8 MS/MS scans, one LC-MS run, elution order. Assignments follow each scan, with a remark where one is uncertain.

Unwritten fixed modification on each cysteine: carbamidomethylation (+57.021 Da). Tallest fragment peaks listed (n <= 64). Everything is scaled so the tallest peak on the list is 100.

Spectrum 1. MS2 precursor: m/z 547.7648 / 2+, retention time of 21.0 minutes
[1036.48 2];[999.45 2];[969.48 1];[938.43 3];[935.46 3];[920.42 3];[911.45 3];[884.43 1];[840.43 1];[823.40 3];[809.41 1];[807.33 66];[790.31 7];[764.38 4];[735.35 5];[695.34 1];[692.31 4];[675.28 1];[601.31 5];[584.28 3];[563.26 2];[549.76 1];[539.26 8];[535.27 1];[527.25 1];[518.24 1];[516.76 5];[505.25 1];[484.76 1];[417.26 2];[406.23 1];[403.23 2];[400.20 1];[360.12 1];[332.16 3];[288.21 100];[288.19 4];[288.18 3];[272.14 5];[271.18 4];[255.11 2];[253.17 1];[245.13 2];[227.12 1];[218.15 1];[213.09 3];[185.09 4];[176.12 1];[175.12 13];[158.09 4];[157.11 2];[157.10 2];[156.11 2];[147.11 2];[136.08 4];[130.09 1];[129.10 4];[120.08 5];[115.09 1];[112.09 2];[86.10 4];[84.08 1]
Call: RDQYEDLR - near certain, 99%
Intensity explained: 74%
Peak identities:
[1036.48 2] (none);[999.45 2] (none);[969.48 1] (none);[938.43 3] (y7);[935.46 3] (none);[920.42 3] (b7);[911.45 3] (none);[884.43 1] (none);[840.43 1] (none);[823.40 3] (y6);[809.41 1] (none);[807.33 66] (b6);[790.31 7] (b6-NH3);[764.38 4] (none);[735.35 5] (none);[695.34 1] (y5);[692.31 4] (b5);[675.28 1] (b5-NH3);[601.31 5] (none);[584.28 3] (none);[563.26 2] (b4);[549.76 1] (none);[539.26 8] (precursor-NH3 2+);[535.27 1] (a4);[527.25 1] (none);[518.24 1] (none);[516.76 5] (none);[505.25 1] (none);[484.76 1] (none);[417.26 2] (none);[406.23 1] (none);[403.23 2] (y3);[400.20 1] (b3);[360.12 1] (none);[332.16 3] (none);[288.21 100] (y2);[288.19 4] (none);[288.18 3] (none);[272.14 5] (b2);[271.18 4] (y2-NH3);[255.11 2] (b2-NH3);[253.17 1] (none);[245.13 2] (none);[227.12 1] (none);[218.15 1] (none);[213.09 3] (none);[185.09 4] (none);[176.12 1] (none);[175.12 13] (y1);[158.09 4] (y1-NH3);[157.11 2] (y1-H2O);[157.10 2] (none);[156.11 2] (none);[147.11 2] (none);[136.08 4] (Imm-Y);[130.09 1] (none);[129.10 4] (none);[120.08 5] (none);[115.09 1] (none);[112.09 2] (Imm-R-NH3);[86.10 4] (Imm-L/I);[84.08 1] (none)

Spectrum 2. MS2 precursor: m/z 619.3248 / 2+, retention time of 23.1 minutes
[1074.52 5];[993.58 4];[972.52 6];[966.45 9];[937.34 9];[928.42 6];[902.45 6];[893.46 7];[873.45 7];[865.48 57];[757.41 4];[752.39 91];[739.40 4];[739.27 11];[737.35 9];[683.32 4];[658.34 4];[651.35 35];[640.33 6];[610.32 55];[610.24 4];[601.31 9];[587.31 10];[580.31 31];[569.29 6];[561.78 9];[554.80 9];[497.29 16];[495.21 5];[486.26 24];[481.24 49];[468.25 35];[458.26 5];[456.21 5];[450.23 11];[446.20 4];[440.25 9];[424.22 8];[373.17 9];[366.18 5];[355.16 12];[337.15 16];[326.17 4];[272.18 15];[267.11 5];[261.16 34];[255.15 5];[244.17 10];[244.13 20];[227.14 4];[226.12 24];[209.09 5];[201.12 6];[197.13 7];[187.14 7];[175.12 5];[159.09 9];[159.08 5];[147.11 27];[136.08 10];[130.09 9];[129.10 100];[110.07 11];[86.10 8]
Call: EDKLTAVGYNK - near certain, 99%
Intensity explained: 71%
Peak identities:
[1074.52 5] (b10-NH3);[993.58 4] (y9);[972.52 6] (none);[966.45 9] (none);[937.34 9] (none);[928.42 6] (none);[902.45 6] (none);[893.46 7] (none);[873.45 7] (none);[865.48 57] (y8);[757.41 4] (b7);[752.39 91] (y7);[739.40 4] (b7-H2O);[739.27 11] (none);[737.35 9] (none);[683.32 4] (none);[658.34 4] (b6);[651.35 35] (y6);[640.33 6] (b6-H2O);[610.32 55] (precursor-H2O 2+);[610.24 4] (none);[601.31 9] (none);[587.31 10] (none);[580.31 31] (y5);[569.29 6] (b5-H2O);[561.78 9] (none);[554.80 9] (y10 2+);[497.29 16] (y9 2+);[495.21 5] (none);[486.26 24] (b4);[481.24 49] (y4);[468.25 35] (b4-H2O);[458.26 5] (a4);[456.21 5] (none);[450.23 11] (none);[446.20 4] (none);[440.25 9] (none);[424.22 8] (y3);[373.17 9] (b3);[366.18 5] (none);[355.16 12] (b3-H2O);[337.15 16] (none);[326.17 4] (none);[272.18 15] (none);[267.11 5] (none);[261.16 34] (y2);[255.15 5] (none);[244.17 10] (none);[244.13 20] (y2-NH3);[227.14 4] (none);[226.12 24] (none);[209.09 5] (none);[201.12 6] (none);[197.13 7] (none);[187.14 7] (none);[175.12 5] (none);[159.09 9] (none);[159.08 5] (none);[147.11 27] (y1);[136.08 10] (Imm-Y);[130.09 9] (y1-NH3);[129.10 100] (y1-H2O);[110.07 11] (none);[86.10 8] (Imm-L/I)

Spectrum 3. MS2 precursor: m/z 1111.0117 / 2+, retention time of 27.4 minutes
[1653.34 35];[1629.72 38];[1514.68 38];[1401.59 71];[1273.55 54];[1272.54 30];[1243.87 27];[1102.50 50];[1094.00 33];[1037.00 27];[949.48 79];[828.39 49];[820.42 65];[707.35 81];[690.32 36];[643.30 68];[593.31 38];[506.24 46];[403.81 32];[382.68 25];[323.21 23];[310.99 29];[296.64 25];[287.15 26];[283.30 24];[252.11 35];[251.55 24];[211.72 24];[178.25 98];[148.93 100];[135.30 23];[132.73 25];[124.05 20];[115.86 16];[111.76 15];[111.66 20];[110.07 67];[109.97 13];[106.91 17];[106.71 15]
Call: LLNDHNIEWEEGQHTEEK - very likely, 90%
Intensity explained: 50%; Protein match: UDP-N-acetylmuramoylalanine--D-glutamate ligase (murD, A0A1P8JI15); Location: 42-59; Organism: Prevotella intermedia
Peak identities:
[1653.34 35] (none);[1629.72 38] (none);[1514.68 38] (y12);[1401.59 71] (y11);[1273.55 54] (none);[1272.54 30] (y10);[1243.87 27] (none);[1102.50 50] (precursor-NH3 2+);[1094.00 33] (none);[1037.00 27] (none);[949.48 79] (b8);[828.39 49] (y7);[820.42 65] (b7);[707.35 81] (b6);[690.32 36] (b6-NH3);[643.30 68] (y5);[593.31 38] (b5);[506.24 46] (y4);[403.81 32] (none);[382.68 25] (none);[323.21 23] (b3-H2O);[310.99 29] (none);[296.64 25] (none);[287.15 26] (none);[283.30 24] (none);[252.11 35] (int HN);[251.55 24] (none);[211.72 24] (none);[178.25 98] (none);[148.93 100] (none);[135.30 23] (none);[132.73 25] (none);[124.05 20] (none);[115.86 16] (none);[111.76 15] (none);[111.66 20] (none);[110.07 67] (Imm-H);[109.97 13] (none);[106.91 17] (none);[106.71 15] (none)

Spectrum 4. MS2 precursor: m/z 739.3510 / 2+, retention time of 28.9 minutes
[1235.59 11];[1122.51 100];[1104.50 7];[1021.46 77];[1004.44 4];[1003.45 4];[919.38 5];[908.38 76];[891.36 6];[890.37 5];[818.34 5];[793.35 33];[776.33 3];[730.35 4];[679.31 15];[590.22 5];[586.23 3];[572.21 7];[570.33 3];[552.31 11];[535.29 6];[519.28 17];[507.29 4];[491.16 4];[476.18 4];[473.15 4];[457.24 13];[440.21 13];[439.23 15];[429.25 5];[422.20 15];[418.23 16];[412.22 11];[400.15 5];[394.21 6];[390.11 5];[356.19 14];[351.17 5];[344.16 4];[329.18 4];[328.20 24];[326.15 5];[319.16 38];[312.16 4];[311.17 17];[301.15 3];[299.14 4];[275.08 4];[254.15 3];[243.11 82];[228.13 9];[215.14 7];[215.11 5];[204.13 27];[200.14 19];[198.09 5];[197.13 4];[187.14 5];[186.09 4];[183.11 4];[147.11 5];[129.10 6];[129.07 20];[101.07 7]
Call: GADLTIDNCTVNGK - toss-up, 50%; or GADLTINDCTVNGK - long shot, 10%
Peak identities, assuming the first:
[1235.59 11] (none);[1122.51 100] (none);[1104.50 7] (y10-NH3);[1021.46 77] (none);[1004.44 4] (none);[1003.45 4] (y9-NH3);[919.38 5] (none);[908.38 76] (none);[891.36 6] (none);[890.37 5] (y8-NH3);[818.34 5] (none);[793.35 33] (none);[776.33 3] (none);[730.35 4] (precursor-H2O 2+);[679.31 15] (none);[590.22 5] (none);[586.23 3] (none);[572.21 7] (none);[570.33 3] (none);[552.31 11] (none);[535.29 6] (none);[519.28 17] (none);[507.29 4] (none);[491.16 4] (none);[476.18 4] (none);[473.15 4] (none);[457.24 13] (none);[440.21 13] (b5-H2O);[439.23 15] (none);[429.25 5] (none);[422.20 15] (none);[418.23 16] (none);[412.22 11] (none);[400.15 5] (none);[394.21 6] (none);[390.11 5] (none);[356.19 14] (none);[351.17 5] (none);[344.16 4] (none);[329.18 4] (none);[328.20 24] (none);[326.15 5] (none);[319.16 38] (none);[312.16 4] (none);[311.17 17] (none);[301.15 3] (y3-NH3);[299.14 4] (none);[275.08 4] (none);[254.15 3] (none);[243.11 82] (none);[228.13 9] (none);[215.14 7] (none);[215.11 5] (none);[204.13 27] (y2);[200.14 19] (none);[198.09 5] (none);[197.13 4] (none);[187.14 5] (none);[186.09 4] (none);[183.11 4] (none);[147.11 5] (y1);[129.10 6] (y1-H2O);[129.07 20] (b2);[101.07 7] (a2)

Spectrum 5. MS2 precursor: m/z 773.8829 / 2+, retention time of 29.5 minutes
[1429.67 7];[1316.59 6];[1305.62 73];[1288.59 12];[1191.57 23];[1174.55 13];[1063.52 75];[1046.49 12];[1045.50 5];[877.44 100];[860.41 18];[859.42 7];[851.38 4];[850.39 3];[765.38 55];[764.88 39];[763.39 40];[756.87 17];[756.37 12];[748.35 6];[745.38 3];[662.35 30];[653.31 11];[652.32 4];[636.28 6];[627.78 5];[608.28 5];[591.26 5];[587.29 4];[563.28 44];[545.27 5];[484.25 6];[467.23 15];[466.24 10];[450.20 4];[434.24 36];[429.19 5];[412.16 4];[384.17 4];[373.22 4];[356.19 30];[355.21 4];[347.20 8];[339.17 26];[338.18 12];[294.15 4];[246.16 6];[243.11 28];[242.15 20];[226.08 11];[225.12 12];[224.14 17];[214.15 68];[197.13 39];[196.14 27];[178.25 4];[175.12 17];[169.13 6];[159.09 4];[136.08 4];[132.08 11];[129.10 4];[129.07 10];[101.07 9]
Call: QINQWNTVESTAR - near certain, 99%
Intensity explained: 79%
Peak identities:
[1429.67 7] (none);[1316.59 6] (none);[1305.62 73] (y11);[1288.59 12] (y11-NH3);[1191.57 23] (y10);[1174.55 13] (y10-NH3);[1063.52 75] (y9);[1046.49 12] (y9-NH3);[1045.50 5] (y9-H2O);[877.44 100] (y8);[860.41 18] (y8-NH3);[859.42 7] (y8-H2O);[851.38 4] (none);[850.39 3] (none);[765.38 55] (precursor-H2O 2+ iso1);[764.88 39] (precursor-H2O 2+);[763.39 40] (y7);[756.87 17] (none);[756.37 12] (none);[748.35 6] (none);[745.38 3] (y7-H2O);[662.35 30] (y6);[653.31 11] (none);[652.32 4] (b5-H2O);[636.28 6] (none);[627.78 5] (none);[608.28 5] (none);[591.26 5] (none);[587.29 4] (y10-H2O 2+);[563.28 44] (y5);[545.27 5] (y5-H2O);[484.25 6] (b4);[467.23 15] (b4-NH3);[466.24 10] (b4-H2O);[450.20 4] (none);[434.24 36] (y4);[429.19 5] (int NQW);[412.16 4] (none);[384.17 4] (none);[373.22 4] (none);[356.19 30] (b3);[355.21 4] (none);[347.20 8] (y3);[339.17 26] (b3-NH3);[338.18 12] (b3-H2O);[294.15 4] (none);[246.16 6] (y2);[243.11 28] (int NQ);[242.15 20] (b2);[226.08 11] (none);[225.12 12] (b2-NH3);[224.14 17] (b2-H2O);[214.15 68] (a2);[197.13 39] (none);[196.14 27] (none);[178.25 4] (none);[175.12 17] (y1);[169.13 6] (none);[159.09 4] (Imm-W);[136.08 4] (none);[132.08 11] (none);[129.10 4] (none);[129.07 10] (none);[101.07 9] (a1)

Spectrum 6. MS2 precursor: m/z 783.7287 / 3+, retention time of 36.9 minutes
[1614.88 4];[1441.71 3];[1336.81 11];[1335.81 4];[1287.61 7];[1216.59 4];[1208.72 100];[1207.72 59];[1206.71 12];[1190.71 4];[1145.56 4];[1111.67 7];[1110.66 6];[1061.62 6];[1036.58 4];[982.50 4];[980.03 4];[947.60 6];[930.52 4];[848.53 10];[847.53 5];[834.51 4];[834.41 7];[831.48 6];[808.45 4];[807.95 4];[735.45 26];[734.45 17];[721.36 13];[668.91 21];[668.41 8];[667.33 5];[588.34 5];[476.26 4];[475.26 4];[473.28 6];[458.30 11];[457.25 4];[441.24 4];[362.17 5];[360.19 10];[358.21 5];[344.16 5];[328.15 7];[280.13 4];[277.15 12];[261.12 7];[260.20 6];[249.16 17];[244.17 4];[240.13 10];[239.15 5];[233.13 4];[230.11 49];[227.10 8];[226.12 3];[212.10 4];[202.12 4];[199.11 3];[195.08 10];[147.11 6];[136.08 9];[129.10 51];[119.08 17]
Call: AGIPETLPEPQAYDTSINHAPK - very likely, 90%
Intensity explained: 15%; Protein match: Urocanate hydratase (hutU, A0A2A6EE48); Location: 12-33; Organism: Prevotella intermedia
Peak identities:
[1614.88 4] (none);[1441.71 3] (y13);[1336.81 11] (none);[1335.81 4] (none);[1287.61 7] (none);[1216.59 4] (y11);[1208.72 100] (none);[1207.72 59] (none);[1206.71 12] (none);[1190.71 4] (none);[1145.56 4] (y10);[1111.67 7] (none);[1110.66 6] (none);[1061.62 6] (none);[1036.58 4] (none);[982.50 4] (y9);[980.03 4] (none);[947.60 6] (none);[930.52 4] (none);[848.53 10] (none);[847.53 5] (none);[834.51 4] (none);[834.41 7] (y15 2+);[831.48 6] (none);[808.45 4] (none);[807.95 4] (none);[735.45 26] (none);[734.45 17] (none);[721.36 13] (y13 2+);[668.91 21] (none);[668.41 8] (none);[667.33 5] (none);[588.34 5] (none);[476.26 4] (none);[475.26 4] (none);[473.28 6] (none);[458.30 11] (none);[457.25 4] (none);[441.24 4] (none);[362.17 5] (none);[360.19 10] (none);[358.21 5] (none);[344.16 5] (none);[328.15 7] (none);[280.13 4] (none);[277.15 12] (none);[261.12 7] (none);[260.20 6] (none);[249.16 17] (none);[244.17 4] (y2);[240.13 10] (none);[239.15 5] (none);[233.13 4] (none);[230.11 49] (none);[227.10 8] (none);[226.12 3] (none);[212.10 4] (none);[202.12 4] (none);[199.11 3] (none);[195.08 10] (none);[147.11 6] (y1);[136.08 9] (Imm-Y);[129.10 51] (y1-H2O);[119.08 17] (none)
Probable co-eluting peptide: TQKPYVLPYTIIK, 2+, precursor 782.46. Ions: b2 230.11, y2 260.20, b3 358.21, y6 734.45, y7 847.53, y10 1206.71

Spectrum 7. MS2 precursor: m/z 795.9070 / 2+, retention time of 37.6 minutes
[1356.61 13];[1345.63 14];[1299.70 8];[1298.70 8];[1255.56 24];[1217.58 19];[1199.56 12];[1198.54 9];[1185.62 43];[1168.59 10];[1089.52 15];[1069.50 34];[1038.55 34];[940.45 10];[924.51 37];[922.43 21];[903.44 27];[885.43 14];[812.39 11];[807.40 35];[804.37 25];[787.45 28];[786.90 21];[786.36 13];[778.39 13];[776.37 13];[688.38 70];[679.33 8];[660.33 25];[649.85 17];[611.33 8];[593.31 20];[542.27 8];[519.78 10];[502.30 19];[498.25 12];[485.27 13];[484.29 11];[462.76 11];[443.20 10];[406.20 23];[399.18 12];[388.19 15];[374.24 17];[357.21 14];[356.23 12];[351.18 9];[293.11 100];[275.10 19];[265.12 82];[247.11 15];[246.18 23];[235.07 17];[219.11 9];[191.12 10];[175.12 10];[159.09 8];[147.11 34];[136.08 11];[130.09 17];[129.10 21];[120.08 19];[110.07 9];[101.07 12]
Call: EYIFNHVWQQVK - near certain, 99%
Intensity explained: 79%
Peak identities:
[1356.61 13] (none);[1345.63 14] (b10);[1299.70 8] (y10 iso1);[1298.70 8] (y10);[1255.56 24] (none);[1217.58 19] (b9);[1199.56 12] (b9-H2O);[1198.54 9] (none);[1185.62 43] (y9);[1168.59 10] (y9-NH3);[1089.52 15] (b8);[1069.50 34] (none);[1038.55 34] (y8);[940.45 10] (none);[924.51 37] (y7);[922.43 21] (none);[903.44 27] (b7);[885.43 14] (b7-H2O);[812.39 11] (none);[807.40 35] (none);[804.37 25] (b6);[787.45 28] (y6);[786.90 21] (precursor-H2O 2+);[786.36 13] (b6-H2O);[778.39 13] (none);[776.37 13] (a6);[688.38 70] (y5);[679.33 8] (none);[660.33 25] (none);[649.85 17] (y10 2+);[611.33 8] (none);[593.31 20] (y9 2+);[542.27 8] (int VWQQ);[519.78 10] (y8 2+);[502.30 19] (y4);[498.25 12] (int FNHV);[485.27 13] (y4-NH3);[484.29 11] (y4-H2O);[462.76 11] (y7 2+);[443.20 10] (int WQQ);[406.20 23] (b3);[399.18 12] (int FNH);[388.19 15] (b3-H2O);[374.24 17] (y3);[357.21 14] (y3-NH3);[356.23 12] (y3-H2O);[351.18 9] (int NHV);[293.11 100] (b2);[275.10 19] (b2-H2O);[265.12 82] (a2);[247.11 15] (none);[246.18 23] (y2);[235.07 17] (none);[219.11 9] (none);[191.12 10] (none);[175.12 10] (none);[159.09 8] (Imm-W);[147.11 34] (y1);[136.08 11] (Imm-Y);[130.09 17] (y1-NH3);[129.10 21] (y1-H2O);[120.08 19] (Imm-F);[110.07 9] (Imm-H);[101.07 12] (Imm-Q)

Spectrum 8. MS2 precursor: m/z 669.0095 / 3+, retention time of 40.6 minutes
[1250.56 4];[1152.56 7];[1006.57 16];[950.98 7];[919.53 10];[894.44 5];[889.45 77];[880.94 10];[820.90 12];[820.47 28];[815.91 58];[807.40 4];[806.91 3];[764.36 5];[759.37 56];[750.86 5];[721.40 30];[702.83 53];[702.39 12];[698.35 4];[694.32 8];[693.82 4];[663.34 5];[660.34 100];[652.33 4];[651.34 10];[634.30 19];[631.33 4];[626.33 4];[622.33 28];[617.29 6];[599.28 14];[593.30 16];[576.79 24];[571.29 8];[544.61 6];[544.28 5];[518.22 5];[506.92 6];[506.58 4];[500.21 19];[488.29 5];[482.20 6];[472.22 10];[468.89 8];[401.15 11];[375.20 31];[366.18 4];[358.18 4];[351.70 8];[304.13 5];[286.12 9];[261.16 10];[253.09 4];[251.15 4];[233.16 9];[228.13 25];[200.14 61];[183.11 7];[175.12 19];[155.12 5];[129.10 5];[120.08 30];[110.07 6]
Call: NLFLLHDSTFDEELRR - near certain, 99%
Intensity explained: 63%
Peak identities:
[1250.56 4] (y10-NH3);[1152.56 7] (y9);[1006.57 16] (none);[950.98 7] (none);[919.53 10] (none);[894.44 5] (none);[889.45 77] (y14 2+);[880.94 10] (y14-NH3 2+);[820.90 12] (none);[820.47 28] (none);[815.91 58] (y13 2+);[807.40 4] (y13-NH3 2+);[806.91 3] (y13-H2O 2+);[764.36 5] (none);[759.37 56] (y12 2+);[750.86 5] (y12-NH3 2+);[721.40 30] (b6-NH3);[702.83 53] (y11 2+);[702.39 12] (y5);[698.35 4] (none);[694.32 8] (y11-NH3 2+);[693.82 4] (y11-H2O 2+);[663.34 5] (precursor-NH3 3+);[660.34 100] (none);[652.33 4] (none);[651.34 10] (none);[634.30 19] (y10 2+);[631.33 4] (none);[626.33 4] (none);[622.33 28] (none);[617.29 6] (none);[599.28 14] (none);[593.30 16] (y14 3+);[576.79 24] (y9 2+);[571.29 8] (none);[544.61 6] (y13 3+ iso1);[544.28 5] (y13 3+);[518.22 5] (none);[506.92 6] (none);[506.58 4] (none);[500.21 19] (none);[488.29 5] (b4);[482.20 6] (none);[472.22 10] (none);[468.89 8] (none);[401.15 11] (none);[375.20 31] (b3);[366.18 4] (int LHD);[358.18 4] (b3-NH3);[351.70 8] (y5 2+);[304.13 5] (none);[286.12 9] (none);[261.16 10] (int LF);[253.09 4] (int HD);[251.15 4] (int LH);[233.16 9] (int LF-CO);[228.13 25] (b2);[200.14 61] (a2);[183.11 7] (none);[175.12 19] (y1);[155.12 5] (none);[129.10 5] (none);[120.08 30] (Imm-F);[110.07 6] (Imm-H)

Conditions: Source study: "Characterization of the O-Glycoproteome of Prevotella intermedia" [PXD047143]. Sample from Prevotella intermedia ATCC 25611 = DSM 20706. The sample: strain: ATCC 25611. The proteins underwent trypsin digestion. Note that the instrument was Orbitrap Fusion Lumos.